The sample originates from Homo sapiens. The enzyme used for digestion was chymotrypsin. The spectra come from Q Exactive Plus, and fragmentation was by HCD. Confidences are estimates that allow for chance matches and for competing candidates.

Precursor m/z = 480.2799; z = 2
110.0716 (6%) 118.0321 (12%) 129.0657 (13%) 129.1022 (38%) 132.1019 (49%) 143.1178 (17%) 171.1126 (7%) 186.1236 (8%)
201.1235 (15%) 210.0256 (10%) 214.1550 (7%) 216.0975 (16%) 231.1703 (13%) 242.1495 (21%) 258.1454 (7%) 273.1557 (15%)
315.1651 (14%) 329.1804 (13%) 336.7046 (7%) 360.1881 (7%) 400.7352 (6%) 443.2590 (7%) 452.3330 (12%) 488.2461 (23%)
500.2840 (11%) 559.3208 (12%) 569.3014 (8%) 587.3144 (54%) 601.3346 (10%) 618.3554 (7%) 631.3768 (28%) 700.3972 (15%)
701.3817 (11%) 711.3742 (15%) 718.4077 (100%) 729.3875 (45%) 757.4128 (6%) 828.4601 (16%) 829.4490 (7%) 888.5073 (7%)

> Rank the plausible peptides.
AGISGKSQVL (99%)

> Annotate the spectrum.
129.0657 → b2
132.1019 → y1
143.1178 → GI-CO internal
171.1126 → GI internal
186.1236 → GK internal
201.1235 → IS internal
214.1550 → a3
216.0975 → SQ internal
231.1703 → y2
242.1495 → b3
258.1454 → GIS internal
273.1557 → SGK internal
315.1651 → SQV internal
329.1804 → b4
360.1881 → SGKS internal
443.2590 → KSQV internal
601.3346 → b7
631.3768 → y6
700.3972 → y7-H2O
701.3817 → y7-NH3
711.3742 → b8-H2O
718.4077 → y7
729.3875 → b8
828.4601 → b9
888.5073 → y9

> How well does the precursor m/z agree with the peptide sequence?
We calculate m/z 480.2796, so the error is +0.5 ppm.

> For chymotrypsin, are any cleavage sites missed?
No missed sites.